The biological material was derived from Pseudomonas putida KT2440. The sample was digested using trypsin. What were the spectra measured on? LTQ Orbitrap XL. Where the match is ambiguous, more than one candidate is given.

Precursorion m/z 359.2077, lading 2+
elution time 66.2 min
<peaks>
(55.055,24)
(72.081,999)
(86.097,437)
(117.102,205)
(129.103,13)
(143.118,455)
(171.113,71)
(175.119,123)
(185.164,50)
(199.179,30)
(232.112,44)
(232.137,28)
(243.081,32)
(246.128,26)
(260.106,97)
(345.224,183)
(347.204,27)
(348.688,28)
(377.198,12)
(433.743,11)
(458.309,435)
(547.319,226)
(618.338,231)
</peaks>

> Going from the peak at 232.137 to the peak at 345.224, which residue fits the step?
Observed difference: 113.087. Matching residue: leucine or isoleucine (L/I). Residue mass: 113.084.

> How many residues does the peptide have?
A total of 7 residues.

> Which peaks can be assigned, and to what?
imm V at 72.081, imm L/I at 86.097, a2 at 143.118, b2 at 171.113, y1 at 175.119, y2 at 232.137, y3 at 345.224, y6 at 618.338

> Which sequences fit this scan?
VAMALGR
Certainty: probable, 90%
Other possibilities: VAGLMAR, unlikely, 5%

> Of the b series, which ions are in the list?
b2.